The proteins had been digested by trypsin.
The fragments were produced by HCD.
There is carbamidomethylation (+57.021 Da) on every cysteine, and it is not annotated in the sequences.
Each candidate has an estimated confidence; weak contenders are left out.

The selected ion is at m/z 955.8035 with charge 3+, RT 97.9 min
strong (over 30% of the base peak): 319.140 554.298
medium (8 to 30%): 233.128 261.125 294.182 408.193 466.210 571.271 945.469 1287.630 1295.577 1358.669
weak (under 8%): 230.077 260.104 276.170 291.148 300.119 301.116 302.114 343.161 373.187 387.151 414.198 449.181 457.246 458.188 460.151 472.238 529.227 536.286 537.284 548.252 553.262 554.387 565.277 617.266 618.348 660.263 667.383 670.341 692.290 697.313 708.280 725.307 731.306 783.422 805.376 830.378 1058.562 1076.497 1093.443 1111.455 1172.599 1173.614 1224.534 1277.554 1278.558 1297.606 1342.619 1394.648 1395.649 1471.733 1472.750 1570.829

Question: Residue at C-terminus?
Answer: Lysine (K)

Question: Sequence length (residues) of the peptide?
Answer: Number of residues: 25.

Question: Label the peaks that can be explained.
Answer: y2 +FK 294.182; y3 +Y 457.246; y4 +P 554.298; y5 +I 667.383; y7 +DY 945.469; y8 +I 1058.562; y9 +N 1172.599; y10 +D 1287.630; y11 +A 1358.669; y12 +I 1471.733; y13 +V 1570.829; b3 +NGF 319.140; b4 +F 466.210; b5 +V 565.277; b6 +C 725.307; b10 1111.455; b11 +L 1224.534; b12 +A 1295.577; b13 +V 1394.648; y2-H2O 276.170; y4-H2O 536.286; b3-NH3 302.114; b4-NH3 449.181; b5-NH3 548.252; b6-NH3 708.280; b10-H2O 1093.443; b12-H2O 1277.554; b12-NH3 1278.558; a3 291.148; a5 537.284; a6 697.313; internal DN 230.077; internal PY-CO 233.128; internal PY 261.125; internal PSD 300.119; internal ADN 301.116; internal DNI 343.161; internal PSDS 387.151; internal PYF 408.193; internal IADN 414.198; internal DNID 458.188; internal CPSD 460.151; internal PSDSLA 571.271; b13 13C 1395.649

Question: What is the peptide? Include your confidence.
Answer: NGFFVCPSDSLAVIADNIDYIPYFK, probability 99%

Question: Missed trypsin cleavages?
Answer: None were missed.